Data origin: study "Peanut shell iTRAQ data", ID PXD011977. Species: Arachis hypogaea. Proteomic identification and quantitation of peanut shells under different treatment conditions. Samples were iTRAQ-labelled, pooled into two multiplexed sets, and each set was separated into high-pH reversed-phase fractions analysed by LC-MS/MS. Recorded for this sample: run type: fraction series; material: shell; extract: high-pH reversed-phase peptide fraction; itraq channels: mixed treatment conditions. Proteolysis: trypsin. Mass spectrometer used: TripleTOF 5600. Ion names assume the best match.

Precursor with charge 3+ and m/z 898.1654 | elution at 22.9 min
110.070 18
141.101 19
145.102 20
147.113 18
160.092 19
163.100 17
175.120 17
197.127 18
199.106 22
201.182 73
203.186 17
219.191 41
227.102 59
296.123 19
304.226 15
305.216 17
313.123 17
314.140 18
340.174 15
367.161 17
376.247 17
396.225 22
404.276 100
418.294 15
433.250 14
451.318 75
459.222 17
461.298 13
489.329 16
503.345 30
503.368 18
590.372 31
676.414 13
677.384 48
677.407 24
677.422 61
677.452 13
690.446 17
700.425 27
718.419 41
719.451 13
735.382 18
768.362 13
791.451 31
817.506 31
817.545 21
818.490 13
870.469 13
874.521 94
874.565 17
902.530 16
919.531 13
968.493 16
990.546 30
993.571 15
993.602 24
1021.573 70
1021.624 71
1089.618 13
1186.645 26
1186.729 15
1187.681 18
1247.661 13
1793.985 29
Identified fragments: 396.225 y4++, 404.276 b1, 451.318 y1, 503.345 b2, 590.372 b3, 677.407 y3, 700.425 b4-H2O, 791.451 y4, 817.506 b5, 874.521 b6, 919.531 y5, 990.546 y6, 993.602 a7, 1021.573 b7, 1089.618 y7, 1186.645 y8, 1247.661 b9
Putative peptide: [+304.2054]-VVSQVGFPESATPVAQNPEK[+304.2054] [0.99]
Monoisotopic mass: 2691.4693 Da; Mass error: +1.9 ppm; Explained intensity: 38%; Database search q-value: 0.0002; Measured neutral mass: 2691.474 Da; Order not shown by the fragments: Q4-V5, P8-E9, S10-T12, P18-E19